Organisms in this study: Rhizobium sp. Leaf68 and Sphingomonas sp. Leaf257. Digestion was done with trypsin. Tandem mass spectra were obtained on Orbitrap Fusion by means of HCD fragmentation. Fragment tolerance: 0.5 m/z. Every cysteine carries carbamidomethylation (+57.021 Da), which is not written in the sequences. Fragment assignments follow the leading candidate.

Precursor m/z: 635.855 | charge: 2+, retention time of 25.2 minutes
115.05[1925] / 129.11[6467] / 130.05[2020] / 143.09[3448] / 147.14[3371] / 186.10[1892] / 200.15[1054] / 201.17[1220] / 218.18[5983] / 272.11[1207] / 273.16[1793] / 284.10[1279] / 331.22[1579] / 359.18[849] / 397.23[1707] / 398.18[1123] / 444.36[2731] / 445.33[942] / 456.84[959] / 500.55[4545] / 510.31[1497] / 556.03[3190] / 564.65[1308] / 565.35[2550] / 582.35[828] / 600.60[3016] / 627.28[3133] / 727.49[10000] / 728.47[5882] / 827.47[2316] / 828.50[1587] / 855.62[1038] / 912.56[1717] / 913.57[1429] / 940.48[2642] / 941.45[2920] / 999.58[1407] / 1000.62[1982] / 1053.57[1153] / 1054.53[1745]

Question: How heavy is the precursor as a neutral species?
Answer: 1269.695 Da, i.e. (m/z − 1.00728) × 2.

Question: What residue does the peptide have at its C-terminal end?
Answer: K = lysine.

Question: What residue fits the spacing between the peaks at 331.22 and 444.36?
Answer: Difference 113.14, in line with leucine or isoleucine (L/I) (residue mass 113.08).

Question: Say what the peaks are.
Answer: 115.05 is a2+, 129.11 is y1-H2O+, 143.09 is b2+, 147.14 is y1+, 200.15 is y2-H2O+, 201.17 is y2-NH3+, 218.18 is y2+, 272.11 is b3+, 331.22 is y3+, 359.18 is b4+, 444.36 is y4+, 445.33 is y4+ iso1, 456.84 is y9++, 500.55 is y10++, 556.03 is y11-H2O++, 600.60 is y12++, 627.28 is prec-H2O++, 727.49 is y7+, 728.47 is y7+ iso1, 827.47 is b9+, 828.50 is b9+ iso1, 855.62 is y8+, 912.56 is y9+, 940.48 is b10+, 999.58 is y10+, 1053.57 is b11+

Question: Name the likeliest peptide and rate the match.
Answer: AAESGKPADIIAK
Posterior probability: 99%

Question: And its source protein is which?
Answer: Elongation factor Ts (tsf, A0A7Y7QWZ3, Sphingomonas sanguinis), residues 221 to 233.